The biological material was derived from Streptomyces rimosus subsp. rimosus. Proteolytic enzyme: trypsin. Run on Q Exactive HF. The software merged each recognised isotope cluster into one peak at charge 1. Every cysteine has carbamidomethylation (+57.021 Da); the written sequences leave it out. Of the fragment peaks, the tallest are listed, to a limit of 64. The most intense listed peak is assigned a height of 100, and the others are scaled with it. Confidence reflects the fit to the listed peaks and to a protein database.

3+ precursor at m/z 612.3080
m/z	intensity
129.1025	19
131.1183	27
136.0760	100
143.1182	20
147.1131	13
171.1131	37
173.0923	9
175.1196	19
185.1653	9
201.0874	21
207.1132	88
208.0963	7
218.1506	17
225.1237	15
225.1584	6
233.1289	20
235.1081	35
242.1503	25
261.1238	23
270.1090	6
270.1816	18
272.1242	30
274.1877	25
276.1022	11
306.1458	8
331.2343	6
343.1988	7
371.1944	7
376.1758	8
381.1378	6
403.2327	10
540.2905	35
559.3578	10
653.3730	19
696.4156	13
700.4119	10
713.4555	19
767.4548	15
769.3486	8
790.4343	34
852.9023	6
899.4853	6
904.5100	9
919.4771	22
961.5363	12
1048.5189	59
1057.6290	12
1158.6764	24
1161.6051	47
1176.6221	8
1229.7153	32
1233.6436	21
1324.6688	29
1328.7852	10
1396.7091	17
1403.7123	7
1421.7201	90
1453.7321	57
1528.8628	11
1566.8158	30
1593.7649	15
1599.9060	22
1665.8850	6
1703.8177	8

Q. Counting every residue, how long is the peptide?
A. 15 amino acid residues.

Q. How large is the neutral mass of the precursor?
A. The neutral mass is 1833.902 Da, from (m/z − 1.00728) × 3.

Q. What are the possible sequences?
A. LQGDPYIEEHIHEVR
Assignment confidence: almost certain

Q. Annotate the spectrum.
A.
136.0760: imm Y
1421.7201: y11
1048.5189: y8
1161.6051: y9
540.2905: y4
790.4343: y6
1324.6688: y10
242.1503: b2
274.1877: y2
261.1238: internal PY
919.4771: y7
233.1289: internal PY-CO
653.3730: y5
175.1196: y1
1593.7649: y13
225.1237: b2-NH3
403.2327: y3
769.3486: internal PYIEEH
1703.8177: y14-H2O
1403.7123: y11-H2O
270.1090: internal GDP
852.9023: y14-NH3++

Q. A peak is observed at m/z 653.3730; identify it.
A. What appears at m/z 653.3730 is y5, namely the last 5 residues (IHEVR), charge 1+.